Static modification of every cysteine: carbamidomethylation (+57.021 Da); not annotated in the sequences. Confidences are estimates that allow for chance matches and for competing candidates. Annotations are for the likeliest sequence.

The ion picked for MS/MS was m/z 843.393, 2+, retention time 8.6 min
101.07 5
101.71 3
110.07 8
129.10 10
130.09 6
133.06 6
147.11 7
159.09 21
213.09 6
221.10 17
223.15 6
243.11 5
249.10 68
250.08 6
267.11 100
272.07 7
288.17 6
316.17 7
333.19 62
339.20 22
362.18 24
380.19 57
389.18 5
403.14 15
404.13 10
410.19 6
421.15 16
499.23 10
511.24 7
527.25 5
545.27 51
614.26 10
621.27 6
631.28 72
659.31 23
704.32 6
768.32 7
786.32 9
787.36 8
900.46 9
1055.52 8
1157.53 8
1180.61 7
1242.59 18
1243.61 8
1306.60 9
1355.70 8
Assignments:
* 101.07 = Q immonium
* 110.07 = H immonium
* 129.10 = y1-18
* 130.09 = y1-17
* 147.11 = y1
* 159.09 = W immonium
* 213.09 = int(PD)
* 243.11 = int(QN)
* 249.10 = b2-18
* 267.11 = b2
* 316.17 = y2-17
* 333.19 = y2
* 362.18 = b3-18
* 380.19 = b3
* 389.18 = int(QM[Oxidation]L)
* 511.24 = b4
* 527.25 = y4-18
* 545.27 = y4
* 621.27 = b5-18
* 659.31 = y5
* 786.32 = b6
* 787.36 = y6
* 900.46 = y7
* 1157.53 = y9-18
* 1242.59 = y10-64
* 1306.60 = y10
First choice: EHIMQM[Oxidation]LQNPDWK, almost certain
Formula: C73H112N20O22S2
Monoisotopic mass: 1684.7701 Da
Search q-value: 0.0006
Observed mass: 1684.771 Da

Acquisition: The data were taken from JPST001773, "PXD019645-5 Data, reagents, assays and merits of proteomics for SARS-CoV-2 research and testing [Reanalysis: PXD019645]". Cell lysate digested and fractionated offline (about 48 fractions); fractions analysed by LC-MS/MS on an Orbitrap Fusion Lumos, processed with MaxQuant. The digest was prepared with trypsin. Instrument: Orbitrap Fusion Lumos.